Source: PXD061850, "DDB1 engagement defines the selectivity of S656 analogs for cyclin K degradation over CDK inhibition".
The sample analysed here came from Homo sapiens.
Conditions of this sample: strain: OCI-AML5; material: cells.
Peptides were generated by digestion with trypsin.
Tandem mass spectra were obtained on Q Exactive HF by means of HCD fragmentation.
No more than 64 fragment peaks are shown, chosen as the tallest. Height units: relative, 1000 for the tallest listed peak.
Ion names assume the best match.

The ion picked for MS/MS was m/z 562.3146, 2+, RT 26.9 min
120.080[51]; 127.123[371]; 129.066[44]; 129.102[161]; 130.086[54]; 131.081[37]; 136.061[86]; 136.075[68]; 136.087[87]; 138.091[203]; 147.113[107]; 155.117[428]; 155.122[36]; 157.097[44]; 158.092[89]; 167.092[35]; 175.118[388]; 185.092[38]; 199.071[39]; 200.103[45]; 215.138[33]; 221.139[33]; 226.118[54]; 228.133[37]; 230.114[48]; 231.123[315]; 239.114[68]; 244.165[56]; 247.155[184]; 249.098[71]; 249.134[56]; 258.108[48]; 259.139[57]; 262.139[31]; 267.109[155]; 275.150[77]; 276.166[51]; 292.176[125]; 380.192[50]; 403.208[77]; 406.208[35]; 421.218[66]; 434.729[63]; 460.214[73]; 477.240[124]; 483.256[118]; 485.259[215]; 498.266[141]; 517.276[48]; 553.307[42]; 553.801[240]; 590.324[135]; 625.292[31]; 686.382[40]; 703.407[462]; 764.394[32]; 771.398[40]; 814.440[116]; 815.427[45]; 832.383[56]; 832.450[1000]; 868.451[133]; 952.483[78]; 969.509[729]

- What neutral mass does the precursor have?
  Using (m/z − 1.00728) × 2, the mass is 1122.615 Da.

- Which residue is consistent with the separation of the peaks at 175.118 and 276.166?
  Difference 101.048, in line with threonine (T) (residue mass 101.048).

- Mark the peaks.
  832.45  y7
969.51  y8
703.41  y6
155.12  b1
175.12  y1
127.12  a1
553.80  parent-NH3(2+)
485.26  y8(2+)
267.11  int. HE
590.32  y5
292.18  b2
477.24  y4
814.44  y7-H2O
158.09  y1-NH3
952.48  y8-NH3
403.21  b3-H2O
275.15  b2-NH3
460.21  y4-NH3
249.10  int. HE-H2O
239.11  int. HE-CO
421.22  b3
259.14  y2-NH3
276.17  y2
380.19  int. HEL
517.28  b4-NH3
815.43  y7-NH3
553.31  parent-H2O(2+)
686.38  y6-NH3
228.13  int. LN

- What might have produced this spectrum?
  1. [Delta:H(2)C(2)]-KHELLNSTR, probability 90%

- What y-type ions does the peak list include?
  y1, y2, y4, y5, y6, y7 and y8.

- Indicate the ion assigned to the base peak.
  Assignment for m/z 832.450: y7, i.e. the last 7 residues (ELLNSTR), charge 1+.

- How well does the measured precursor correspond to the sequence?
  Calculated m/z: 562.3146; error: +0.1 ppm.